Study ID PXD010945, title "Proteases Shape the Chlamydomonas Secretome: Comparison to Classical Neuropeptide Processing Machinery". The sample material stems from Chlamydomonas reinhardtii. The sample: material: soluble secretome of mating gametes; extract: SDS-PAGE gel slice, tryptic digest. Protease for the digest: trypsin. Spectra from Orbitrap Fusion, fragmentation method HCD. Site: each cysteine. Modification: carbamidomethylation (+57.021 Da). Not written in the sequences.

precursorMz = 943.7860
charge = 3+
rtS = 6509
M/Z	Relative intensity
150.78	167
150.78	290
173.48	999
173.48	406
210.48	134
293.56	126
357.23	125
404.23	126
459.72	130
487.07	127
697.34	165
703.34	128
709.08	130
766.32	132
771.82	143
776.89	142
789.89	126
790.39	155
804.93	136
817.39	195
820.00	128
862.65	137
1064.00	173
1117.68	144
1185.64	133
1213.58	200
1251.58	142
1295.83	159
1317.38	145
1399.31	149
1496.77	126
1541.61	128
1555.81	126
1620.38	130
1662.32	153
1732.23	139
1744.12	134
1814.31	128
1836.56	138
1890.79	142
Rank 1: SGPYGQIFRPDNFVFGQ(deam)TGAGNNWAK
Assignment confidence: low
Other contenders: SGPYGQIFRPDNFVFGQTGAGNN(deam)WAK (very low)
Fragment annotation, taking the likeliest candidate: y3 (404.23), y8 (817.39), y9++ (459.72), y12 (1251.58), y19++ (1064.00), b7 (703.34), b14++ (789.89)